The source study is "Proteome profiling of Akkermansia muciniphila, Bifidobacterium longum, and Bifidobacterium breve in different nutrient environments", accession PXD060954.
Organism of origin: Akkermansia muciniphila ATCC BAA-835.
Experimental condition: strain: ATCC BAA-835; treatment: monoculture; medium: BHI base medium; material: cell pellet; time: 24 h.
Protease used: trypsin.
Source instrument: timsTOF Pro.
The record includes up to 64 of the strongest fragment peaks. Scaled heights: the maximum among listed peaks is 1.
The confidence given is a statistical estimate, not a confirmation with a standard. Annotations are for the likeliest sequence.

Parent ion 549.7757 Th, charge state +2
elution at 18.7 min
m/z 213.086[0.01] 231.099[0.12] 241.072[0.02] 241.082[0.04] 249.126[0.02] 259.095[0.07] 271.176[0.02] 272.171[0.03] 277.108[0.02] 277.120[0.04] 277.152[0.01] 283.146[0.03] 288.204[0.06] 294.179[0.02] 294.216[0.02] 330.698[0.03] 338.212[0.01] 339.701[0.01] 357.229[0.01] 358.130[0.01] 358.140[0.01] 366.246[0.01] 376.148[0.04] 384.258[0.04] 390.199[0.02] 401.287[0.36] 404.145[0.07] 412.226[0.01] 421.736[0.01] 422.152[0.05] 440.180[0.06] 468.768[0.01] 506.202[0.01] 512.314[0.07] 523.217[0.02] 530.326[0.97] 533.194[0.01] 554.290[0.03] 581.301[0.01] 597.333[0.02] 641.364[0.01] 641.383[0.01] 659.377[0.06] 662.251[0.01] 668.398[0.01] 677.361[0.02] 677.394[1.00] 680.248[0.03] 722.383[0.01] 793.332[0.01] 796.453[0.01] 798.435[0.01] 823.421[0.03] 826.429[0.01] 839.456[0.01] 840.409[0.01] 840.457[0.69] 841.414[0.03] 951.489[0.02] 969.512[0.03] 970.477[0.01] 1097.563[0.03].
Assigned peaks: 288.20 y(2)+ +IR, 401.29 y(3)+ +I, 530.33 y(4)+ +E, 677.39 y(5)+ +F, 840.46 y(6)+ +Y, 969.51 y(7)+ +E, 259.10 b(2)+ +EE, 422.15 b(3)+ +Y, 271.18 y(2)-NH3+, 384.26 y(3)-NH3+, 512.31 y(4)-H2O+, 659.38 y(5)-H2O+, 823.42 y(6)-NH3+, 412.23 y(6)-NH3++, 951.49 y(7)-H2O+, 241.08 b(2)-H2O+, 404.15 b(3)-H2O+, 680.25 b(5)-H2O+, 793.33 b(6)-H2O+, 231.10 a(2)+, 277.12 int FE, 390.20 int FEI, 440.18 int EYF
Interpretation: EEYFEIIR
Assignment confidence: 99%
Modified residues: none
Elemental formula: C51H75N11O16
Calculated mass: 1097.5393 Da
Share of listed intensity explained: 85%
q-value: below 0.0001
Protein: Polyprenyl synthetase (Amuc_1597, B2ULN0)
Taxon: Akkermansia muciniphila
Precursor neutral mass: 1097.537 Da